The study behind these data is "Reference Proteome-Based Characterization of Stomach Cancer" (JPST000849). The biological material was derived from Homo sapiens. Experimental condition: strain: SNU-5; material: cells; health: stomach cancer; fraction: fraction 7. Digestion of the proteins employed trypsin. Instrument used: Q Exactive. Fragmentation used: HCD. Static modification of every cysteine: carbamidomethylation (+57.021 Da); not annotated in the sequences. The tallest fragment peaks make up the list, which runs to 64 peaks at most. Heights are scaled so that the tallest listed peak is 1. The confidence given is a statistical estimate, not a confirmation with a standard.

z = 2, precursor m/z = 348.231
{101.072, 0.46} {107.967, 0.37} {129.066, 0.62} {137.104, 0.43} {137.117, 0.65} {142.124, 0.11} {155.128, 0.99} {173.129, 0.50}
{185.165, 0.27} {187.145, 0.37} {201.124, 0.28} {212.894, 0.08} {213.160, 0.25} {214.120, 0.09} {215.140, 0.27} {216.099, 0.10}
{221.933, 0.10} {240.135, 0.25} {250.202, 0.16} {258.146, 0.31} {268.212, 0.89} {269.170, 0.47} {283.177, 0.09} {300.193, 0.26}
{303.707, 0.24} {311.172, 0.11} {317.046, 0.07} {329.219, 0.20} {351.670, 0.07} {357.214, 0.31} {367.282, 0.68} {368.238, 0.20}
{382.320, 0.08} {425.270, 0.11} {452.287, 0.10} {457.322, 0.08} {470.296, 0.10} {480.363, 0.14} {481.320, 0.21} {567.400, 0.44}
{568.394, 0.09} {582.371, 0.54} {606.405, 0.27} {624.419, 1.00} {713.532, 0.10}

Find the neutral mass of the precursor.
Taking the proton mass 1.00728 off the m/z and then multiplying by 2 gives 694.447 Da.

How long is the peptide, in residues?
7 residues long.

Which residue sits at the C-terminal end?
Lysine (K).

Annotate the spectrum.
{"101.07": "a2", "129.07": "b2", "137.12": "y1-H2O", "155.13": "y1", "173.13": "internal-SI-CO", "185.17": "internal-IV-CO", "201.12": "internal-SI", "213.16": "internal-IV", "216.10": "b3", "240.14": "internal-GSI-H2O", "250.20": "y2-H2O", "258.15": "internal-GSI", "268.21": "y2", "300.19": "internal-SIV", "303.71": "y6-H2O++", "311.17": "b4-H2O", "357.21": "internal-GSIV", "367.28": "y3", "480.36": "y4", "567.40": "y5", "606.41": "y6-H2O", "624.42": "y6"}

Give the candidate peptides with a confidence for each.
1. AGSIVLK[Label:13C(6)15N(2)], secure